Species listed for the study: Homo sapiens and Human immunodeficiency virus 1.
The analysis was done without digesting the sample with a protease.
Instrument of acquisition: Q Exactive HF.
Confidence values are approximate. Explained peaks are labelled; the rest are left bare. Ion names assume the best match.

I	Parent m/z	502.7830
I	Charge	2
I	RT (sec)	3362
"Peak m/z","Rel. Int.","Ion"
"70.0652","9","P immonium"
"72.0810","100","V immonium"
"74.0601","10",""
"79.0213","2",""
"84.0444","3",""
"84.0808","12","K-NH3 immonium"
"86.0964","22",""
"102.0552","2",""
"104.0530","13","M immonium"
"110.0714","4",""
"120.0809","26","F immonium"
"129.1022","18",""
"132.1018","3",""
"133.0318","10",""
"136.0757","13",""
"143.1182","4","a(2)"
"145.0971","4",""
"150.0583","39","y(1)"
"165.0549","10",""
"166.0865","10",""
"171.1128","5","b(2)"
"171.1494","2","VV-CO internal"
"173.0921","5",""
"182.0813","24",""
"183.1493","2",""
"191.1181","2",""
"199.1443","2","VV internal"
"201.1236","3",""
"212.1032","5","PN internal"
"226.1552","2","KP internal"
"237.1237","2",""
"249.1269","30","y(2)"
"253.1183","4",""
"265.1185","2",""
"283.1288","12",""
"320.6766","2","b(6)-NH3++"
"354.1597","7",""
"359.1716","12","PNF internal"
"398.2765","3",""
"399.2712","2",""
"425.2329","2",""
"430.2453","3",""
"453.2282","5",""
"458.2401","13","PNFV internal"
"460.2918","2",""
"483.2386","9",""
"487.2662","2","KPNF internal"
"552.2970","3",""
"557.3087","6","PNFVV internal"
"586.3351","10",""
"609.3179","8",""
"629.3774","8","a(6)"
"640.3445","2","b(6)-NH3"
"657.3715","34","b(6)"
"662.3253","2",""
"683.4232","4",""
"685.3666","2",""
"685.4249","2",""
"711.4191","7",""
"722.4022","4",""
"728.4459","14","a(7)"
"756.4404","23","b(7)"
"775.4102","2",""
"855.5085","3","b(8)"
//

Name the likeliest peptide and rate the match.
VAKPNFVVM
ID confidence: very high

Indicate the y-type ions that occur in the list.
y1 and y2.

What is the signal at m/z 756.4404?
The m/z 756.4404 peak is b(7), meaning the first 7 residues (VAKPNFV), charge 1+.

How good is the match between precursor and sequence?
Since the calculated m/z is 502.7835, the error works out to -1.0 ppm.

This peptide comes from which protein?
N-alpha-acetyltransferase 35, NatC auxiliary subunit (NAA35, Q5VZE5, Homo sapiens), residues 686 to 694.